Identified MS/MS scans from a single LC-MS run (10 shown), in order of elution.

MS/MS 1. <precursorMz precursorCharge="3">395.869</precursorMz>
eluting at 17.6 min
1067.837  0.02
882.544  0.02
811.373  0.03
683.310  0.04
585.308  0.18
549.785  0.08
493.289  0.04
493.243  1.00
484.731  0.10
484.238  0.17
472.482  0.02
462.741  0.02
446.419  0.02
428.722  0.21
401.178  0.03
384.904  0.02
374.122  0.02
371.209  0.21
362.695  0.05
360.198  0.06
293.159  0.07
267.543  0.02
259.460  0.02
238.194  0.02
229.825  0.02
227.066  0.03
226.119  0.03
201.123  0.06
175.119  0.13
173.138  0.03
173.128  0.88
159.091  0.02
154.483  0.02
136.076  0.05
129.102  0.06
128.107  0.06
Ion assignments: 175.119 -> y1 +R | 360.198 -> y3 +GQ | 585.308 -> y5 +PQ | 293.159 -> y5(2+) | 371.209 -> y6(2+) +R | 428.722 -> y7(2+) +D | 493.243 -> y8(2+) +E | 549.785 -> y9(2+) +I | 201.123 -> b2 +SI | 362.695 -> y6-NH3(2+) | 484.238 -> y8-H2O(2+) | 484.731 -> y8-NH3(2+) | 173.128 -> a2 | 226.119 -> internal PQ | 401.178 -> internal EDR
Leading candidate: SIEDRPQGQR [high, 99%]
Mods: none | Calculated monoisotopic mass: 1184.5898 Da | Bond coverage: 7 of 9 | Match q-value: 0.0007

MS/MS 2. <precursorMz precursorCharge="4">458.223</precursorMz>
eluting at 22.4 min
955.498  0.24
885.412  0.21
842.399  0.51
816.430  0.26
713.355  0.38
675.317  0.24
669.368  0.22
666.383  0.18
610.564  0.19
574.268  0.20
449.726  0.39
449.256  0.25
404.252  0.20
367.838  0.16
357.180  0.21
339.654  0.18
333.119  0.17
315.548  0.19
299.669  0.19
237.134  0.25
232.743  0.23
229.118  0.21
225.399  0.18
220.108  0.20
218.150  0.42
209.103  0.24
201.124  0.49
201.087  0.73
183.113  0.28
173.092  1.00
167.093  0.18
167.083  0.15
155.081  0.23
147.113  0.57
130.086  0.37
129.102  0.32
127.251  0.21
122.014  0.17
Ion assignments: 147.113 -> y1 +K | 218.150 -> y2 +A | 404.252 -> y4 +SV | 299.669 -> y6(2+) +GH | 713.355 -> y7 +D | 357.180 -> y7(2+) | 842.399 -> y8 +E | 201.087 -> b2 +AE | 574.268 -> b5 +VHH | 129.102 -> y1-H2O | 130.086 -> y1-NH3 | 201.124 -> y2-NH3 | 173.092 -> a2 | 209.103 -> internal HA | 229.118 -> internal EV | 237.134 -> internal VH
Leading candidate: AEVHHATEIEDGHSVAK [high, 99%]
Mods: none | Calculated monoisotopic mass: 1828.8704 Da | Bond coverage: 8 of 16 | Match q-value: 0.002

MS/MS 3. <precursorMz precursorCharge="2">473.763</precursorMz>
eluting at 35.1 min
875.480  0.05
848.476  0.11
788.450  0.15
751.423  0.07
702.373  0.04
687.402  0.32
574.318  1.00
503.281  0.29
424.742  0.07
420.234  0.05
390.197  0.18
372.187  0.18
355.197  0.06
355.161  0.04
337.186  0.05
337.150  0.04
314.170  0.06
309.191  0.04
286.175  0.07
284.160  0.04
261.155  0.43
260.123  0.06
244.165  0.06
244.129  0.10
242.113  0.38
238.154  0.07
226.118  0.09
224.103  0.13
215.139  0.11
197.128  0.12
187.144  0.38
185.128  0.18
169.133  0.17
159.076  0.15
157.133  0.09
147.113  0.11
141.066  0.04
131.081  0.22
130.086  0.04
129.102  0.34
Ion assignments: 147.113 -> y1 +K | 261.155 -> y2 +N | 390.197 -> y3 +E | 503.281 -> y4 +L | 574.318 -> y5 +A | 687.402 -> y6 +I | 788.450 -> y7 +T | 875.480 -> y8 +S | 159.076 -> b2 +AS | 260.123 -> b3 +T | 129.102 -> y1-H2O | 130.086 -> y1-NH3 | 244.129 -> y2-NH3 | 372.187 -> y3-H2O | 141.066 -> b2-H2O | 242.113 -> b3-H2O | 355.197 -> b4-H2O | 131.081 -> a2 | 157.133 -> internal IA-CO | 185.128 -> internal IA | 187.144 -> internal TI-CO | 197.128 -> internal TI-H2O | 215.139 -> internal TI | 286.175 -> internal TIA | 314.170 -> internal ALE
Leading candidate: ASTIALENK [high, 99%]
Mods: none | Calculated monoisotopic mass: 945.5131 Da | Bond coverage: 8 of 8 | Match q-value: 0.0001

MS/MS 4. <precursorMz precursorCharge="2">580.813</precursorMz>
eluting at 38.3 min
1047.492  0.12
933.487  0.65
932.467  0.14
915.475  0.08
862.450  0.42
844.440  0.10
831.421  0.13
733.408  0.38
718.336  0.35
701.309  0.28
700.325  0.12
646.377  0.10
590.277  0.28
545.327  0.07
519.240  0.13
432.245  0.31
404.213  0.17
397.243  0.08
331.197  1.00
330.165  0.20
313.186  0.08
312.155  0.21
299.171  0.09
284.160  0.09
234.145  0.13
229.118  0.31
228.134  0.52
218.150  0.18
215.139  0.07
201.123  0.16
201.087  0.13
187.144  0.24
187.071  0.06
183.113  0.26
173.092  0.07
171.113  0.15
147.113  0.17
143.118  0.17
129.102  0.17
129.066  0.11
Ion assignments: 147.113 -> y1 +K | 234.145 -> y2 +S | 331.197 -> y3 +P | 432.245 -> y4 +T | 545.327 -> y5 +L | 646.377 -> y6 +T | 733.408 -> y7 +S | 862.450 -> y8 +E | 933.487 -> y9 +A | 129.066 -> b2 +GA | 228.134 -> b3 +V | 299.171 -> b4 +A | 129.102 -> y1-H2O | 313.186 -> y3-H2O | 844.440 -> y8-H2O | 915.475 -> y9-H2O | 143.118 -> internal AV-CO | 171.113 -> internal AV | 173.092 -> internal AE-CO | 187.144 -> internal TL-CO | 201.087 -> internal AE | 215.139 -> internal TL
Leading candidate: GAVAESTLTPSK [fairly high, 90%]
Mods: none | Calculated monoisotopic mass: 1159.6085 Da | Bond coverage: 10 of 11 | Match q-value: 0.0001 | Protein's organism: Marchantia polymorpha

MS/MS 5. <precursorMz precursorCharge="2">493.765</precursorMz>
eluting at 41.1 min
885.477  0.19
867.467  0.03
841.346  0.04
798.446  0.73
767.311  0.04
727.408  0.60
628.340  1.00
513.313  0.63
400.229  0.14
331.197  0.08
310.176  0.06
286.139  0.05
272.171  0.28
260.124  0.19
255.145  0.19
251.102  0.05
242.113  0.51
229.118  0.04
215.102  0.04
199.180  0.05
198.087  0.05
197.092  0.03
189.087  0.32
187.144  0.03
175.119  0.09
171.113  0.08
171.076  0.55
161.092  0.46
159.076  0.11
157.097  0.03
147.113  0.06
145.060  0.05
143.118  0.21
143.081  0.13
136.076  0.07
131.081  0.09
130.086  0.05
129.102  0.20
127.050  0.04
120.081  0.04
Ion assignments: 175.119 -> y1 +R | 272.171 -> y2 +P | 400.229 -> y3 +Q | 513.313 -> y4 +L | 628.340 -> y5 +D | 727.408 -> y6 +V | 798.446 -> y7 +A | 885.477 -> y8 +S | 189.087 -> b2 +TS | 260.124 -> b3 +A | 255.145 -> y2-NH3 | 867.467 -> y8-H2O | 171.076 -> b2-H2O | 242.113 -> b3-H2O | 161.092 -> a2 | 131.081 -> internal SA-CO | 143.118 -> internal AV-CO | 159.076 -> internal SA | 171.113 -> internal AV | 215.102 -> internal VD | 229.118 -> internal DL | 286.139 -> internal AVD
Leading candidate: TSAVDLQPR [high, 99%]
Mods: none | Calculated monoisotopic mass: 985.5193 Da | Bond coverage: 8 of 8 | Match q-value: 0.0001

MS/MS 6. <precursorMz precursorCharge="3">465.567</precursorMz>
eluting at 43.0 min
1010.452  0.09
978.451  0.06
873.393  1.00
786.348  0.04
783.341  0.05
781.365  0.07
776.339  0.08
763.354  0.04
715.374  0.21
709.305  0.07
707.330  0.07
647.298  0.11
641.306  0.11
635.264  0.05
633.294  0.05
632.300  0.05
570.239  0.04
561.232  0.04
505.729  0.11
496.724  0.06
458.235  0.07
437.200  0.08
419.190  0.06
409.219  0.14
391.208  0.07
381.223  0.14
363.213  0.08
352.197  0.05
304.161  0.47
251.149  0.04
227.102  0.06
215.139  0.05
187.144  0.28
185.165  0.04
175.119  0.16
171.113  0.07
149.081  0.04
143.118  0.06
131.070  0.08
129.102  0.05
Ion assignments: 175.119 -> y1 +R | 304.161 -> y2 +E | 419.190 -> y3 +D | 647.298 -> y5 +VE | 776.339 -> y6 +E | 873.393 -> y7 +P | 437.200 -> y7(2+) | 1010.452 -> y8 +H | 505.729 -> y8(2+) | 641.306 -> y11(2+) +GTI | 171.113 -> b2 +LG | 496.724 -> y8-H2O(2+) | 632.300 -> y11-H2O(2+) | 143.118 -> a2 | 187.144 -> internal TI-CO | 215.139 -> internal TI | 227.102 -> internal PE | 251.149 -> internal IH | 352.197 -> internal TIH | 409.219 -> internal GTIH | 570.239 -> internal PEVED
Leading candidate: LGTIHPEVEDER [high, 99%]
Mods: none | Calculated monoisotopic mass: 1393.6838 Da | Bond coverage: 9 of 11 | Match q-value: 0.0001 | Protein's organism: Marchantia polymorpha

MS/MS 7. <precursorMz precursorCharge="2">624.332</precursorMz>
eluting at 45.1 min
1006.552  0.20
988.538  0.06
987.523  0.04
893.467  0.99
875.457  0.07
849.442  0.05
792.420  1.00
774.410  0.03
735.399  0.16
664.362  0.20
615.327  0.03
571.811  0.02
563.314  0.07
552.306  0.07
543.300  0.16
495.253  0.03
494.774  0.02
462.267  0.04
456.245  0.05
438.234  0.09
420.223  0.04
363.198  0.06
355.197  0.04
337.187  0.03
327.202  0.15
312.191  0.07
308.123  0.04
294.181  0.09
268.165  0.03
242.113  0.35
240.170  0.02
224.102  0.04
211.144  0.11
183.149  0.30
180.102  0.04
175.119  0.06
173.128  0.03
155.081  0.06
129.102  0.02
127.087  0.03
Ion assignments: 175.119 -> y1 +R | 363.198 -> y3 +ST | 462.267 -> y4 +V | 563.314 -> y5 +T | 664.362 -> y6 +T | 735.399 -> y7 +A | 792.420 -> y8 +G | 893.467 -> y9 +T | 1006.552 -> y10 +L | 552.306 -> y11(2+) +P | 242.113 -> b3 +SGP | 355.197 -> b4 +L | 456.245 -> b5 +T | 774.410 -> y8-H2O | 875.457 -> y9-H2O | 988.538 -> y10-H2O | 494.774 -> y10-H2O(2+) | 543.300 -> y11-H2O(2+) | 571.811 -> y12-H2O(2+) | 224.102 -> b3-H2O | 337.187 -> b4-H2O | 438.234 -> b5-H2O | 495.253 -> b6-H2O | 327.202 -> a4 | 615.327 -> precursor-H2O(2+) | 127.087 -> internal GP-CO | 155.081 -> internal GP | 183.149 -> internal PL-CO | 211.144 -> internal PL | 268.165 -> internal GPL | 294.181 -> internal PLT-H2O | 312.191 -> internal PLT
Leading candidate: SGPLTGATTVSTR [high, 99%]
Mods: none | Calculated monoisotopic mass: 1246.6517 Da | Bond coverage: 10 of 12 | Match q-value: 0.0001 | Protein's organism: Marchantia polymorpha

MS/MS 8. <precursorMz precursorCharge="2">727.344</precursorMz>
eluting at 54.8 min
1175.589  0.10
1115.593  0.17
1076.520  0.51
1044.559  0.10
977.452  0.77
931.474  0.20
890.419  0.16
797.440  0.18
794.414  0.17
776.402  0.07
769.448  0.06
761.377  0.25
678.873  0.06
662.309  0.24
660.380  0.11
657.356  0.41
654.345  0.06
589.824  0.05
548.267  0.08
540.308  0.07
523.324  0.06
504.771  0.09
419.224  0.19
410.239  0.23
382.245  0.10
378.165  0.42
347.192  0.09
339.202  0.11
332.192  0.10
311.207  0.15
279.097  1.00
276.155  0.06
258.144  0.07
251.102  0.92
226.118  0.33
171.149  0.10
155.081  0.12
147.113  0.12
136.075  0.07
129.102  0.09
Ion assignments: 147.113 -> y1 +K | 332.192 -> y4 +GGA | 419.224 -> y5 +S | 548.267 -> y6 +E | 662.309 -> y7 +N | 761.377 -> y8 +V | 890.419 -> y9 +E | 977.452 -> y10 +S | 1076.520 -> y11 +V | 1175.589 -> y12 +V | 279.097 -> b2 +DY | 378.165 -> b3 +V | 129.102 -> y1-H2O | 258.144 -> y3-NH3 | 251.102 -> a2 | 136.075 -> imm. Y
Leading candidate: DYVVSEVNESGGAK [high, 99%]
Mods: none | Calculated monoisotopic mass: 1452.6733 Da | Bond coverage: 10 of 13 | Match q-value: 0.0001

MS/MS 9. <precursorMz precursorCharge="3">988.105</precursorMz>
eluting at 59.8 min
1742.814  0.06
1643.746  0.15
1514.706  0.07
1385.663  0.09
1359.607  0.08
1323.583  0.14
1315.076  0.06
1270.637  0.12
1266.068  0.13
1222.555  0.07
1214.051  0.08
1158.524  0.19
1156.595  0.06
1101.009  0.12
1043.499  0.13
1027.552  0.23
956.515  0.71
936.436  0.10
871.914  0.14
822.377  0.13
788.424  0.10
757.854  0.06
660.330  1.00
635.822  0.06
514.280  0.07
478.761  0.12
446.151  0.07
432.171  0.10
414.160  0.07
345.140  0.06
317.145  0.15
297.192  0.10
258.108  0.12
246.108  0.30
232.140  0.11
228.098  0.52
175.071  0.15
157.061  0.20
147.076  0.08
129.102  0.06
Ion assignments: 232.140 -> y2 +GR | 660.330 -> y6 | 788.424 -> y7 +K | 956.515 -> y9 +PA | 478.761 -> y9(2+) | 1027.552 -> y10 +A | 514.280 -> y10(2+) | 1156.595 -> y11 +E | 1270.637 -> y12 +N | 635.822 -> y12(2+) | 1385.663 -> y13 +D | 1514.706 -> y14 +E | 757.854 -> y14(2+) | 1643.746 -> y15 +E | 822.377 -> y15(2+) | 1742.814 -> y16 +V | 871.914 -> y16(2+) | 936.436 -> y17(2+) +E | 1043.499 -> y19(2+) +LT | 1101.009 -> y20(2+) +D | 1158.524 -> y21(2+) +D | 1222.555 -> y22(2+) +Q | 1266.068 -> y23(2+) +S | 1323.583 -> y24(2+) +D | 175.071 -> b2 +SS | 246.108 -> b3 +A | 317.145 -> b4 +A | 432.171 -> b5 +D | 1214.051 -> y22-NH3(2+) | 1315.076 -> y24-NH3(2+) | 157.061 -> b2-H2O | 228.098 -> b3-H2O | 414.160 -> b5-H2O | 147.076 -> a2 | 258.108 -> internal AAD | 297.192 -> internal PAK | 345.140 -> internal SAAD | 446.151 -> internal DSQD
Leading candidate: SSAADSQDDLTEVEEDNEAPAKPTTEGR [high, 99%]
Mods: none | Calculated monoisotopic mass: 2961.2959 Da | Bond coverage: 20 of 27 | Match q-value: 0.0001

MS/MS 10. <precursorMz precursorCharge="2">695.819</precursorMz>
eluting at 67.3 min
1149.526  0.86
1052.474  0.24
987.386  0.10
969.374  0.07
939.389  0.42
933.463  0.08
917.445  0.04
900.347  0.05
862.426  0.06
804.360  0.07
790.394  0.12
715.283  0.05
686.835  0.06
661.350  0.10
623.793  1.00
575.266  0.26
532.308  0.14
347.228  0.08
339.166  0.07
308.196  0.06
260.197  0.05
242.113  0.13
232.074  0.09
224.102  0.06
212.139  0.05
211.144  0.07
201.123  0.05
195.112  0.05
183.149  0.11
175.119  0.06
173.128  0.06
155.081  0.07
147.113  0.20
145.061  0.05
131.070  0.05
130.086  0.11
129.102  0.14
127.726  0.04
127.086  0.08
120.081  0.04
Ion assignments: 147.113 -> y1 +K | 260.197 -> y2 +I | 347.228 -> y3 +S | 532.308 -> y5 +GQ | 661.350 -> y6 +E | 790.394 -> y7 +E | 939.389 -> y8 +C(mmts) | 1052.474 -> y9 +L | 1149.526 -> y10 +P | 575.266 -> y10(2+) | 623.793 -> y11(2+) +P | 145.061 -> b2 +SG | 242.113 -> b3 +P | 339.166 -> b4 +P | 129.102 -> y1-H2O | 130.086 -> y1-NH3 | 224.102 -> b3-H2O | 127.086 -> internal GP-CO | 155.081 -> internal GP | 173.128 -> internal SI-CO | 183.149 -> internal PL-CO | 195.112 -> internal PP | 201.123 -> internal SI | 211.144 -> internal PL | 308.196 -> internal PPL | 715.283 -> internal PPLC(mmts)EE
Leading candidate: SGPPLC(mmts)EEGQSIK [high, 99%]
Mods: methylthio (MMTS) blocking on C6 | Calculated monoisotopic mass: 1389.6268 Da | Bond coverage: 10 of 12 | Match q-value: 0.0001 | Protein's organism: Marchantia polymorpha

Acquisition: Sample from Marchantia polymorpha. Peptides were produced with trypsin as the protease. Instrument used: Orbitrap Exploris 480. Fragmentation used: HCD.